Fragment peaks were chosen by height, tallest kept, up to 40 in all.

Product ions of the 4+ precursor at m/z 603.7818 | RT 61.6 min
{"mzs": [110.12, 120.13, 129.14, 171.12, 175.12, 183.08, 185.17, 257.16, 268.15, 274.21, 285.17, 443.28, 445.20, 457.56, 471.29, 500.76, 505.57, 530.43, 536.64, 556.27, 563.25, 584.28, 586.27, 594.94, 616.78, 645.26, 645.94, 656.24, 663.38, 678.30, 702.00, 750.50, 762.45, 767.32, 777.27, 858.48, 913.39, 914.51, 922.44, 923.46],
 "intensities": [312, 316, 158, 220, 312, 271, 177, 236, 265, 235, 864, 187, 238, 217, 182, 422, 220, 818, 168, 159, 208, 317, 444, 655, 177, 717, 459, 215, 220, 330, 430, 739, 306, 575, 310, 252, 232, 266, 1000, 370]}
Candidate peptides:
1) LGFEHISEPLGC[Carbamidomethyl]TGHVDC[Carbamidomethyl]EVR (prob. 99%)
PTMs: carbamidomethylation on C12 and carbamidomethylation on C18 | Molecular formula: C102H158N30O34S2 | Theoretical neutral mass: 2411.0998 Da | Mass error: -0.7 ppm | Intensity explained: 51% | Bonds covered: 15 of 20 | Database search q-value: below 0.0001 | Order not fixed by the main ion series: F3-E4, S7-E8, C12-G14, C18-E19
Fragment matches:
110.12: imm H
120.13: imm F
171.12: b(2)
175.12: y(1)
257.16: y(2)-NH3
274.21: y(2)
457.56: b(8) 2+ or y(7) 2+
500.76: y(13) 3+
556.27: a(5)
563.25: y(4)
584.28: b(5)
616.78: y(10) 2+
645.26: y(11) 2+
656.24: y(17) 3+
678.30: y(5)
702.00: y(12) 2+
750.50: y(13) 2+
767.32: y(20) 3+
777.27: y(6)
858.48: y(15) 2+
913.39: b(8)
914.51: y(7)

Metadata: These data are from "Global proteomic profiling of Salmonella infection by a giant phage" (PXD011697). The sample originates from Salmonella phage SPN3US. The sample: material: cells; medium: M9CA medium with glucose. The proteins were cleaved with trypsin. Acquired on Orbitrap Fusion Lumos. Fragment m/z values are accurate only to about 0.5.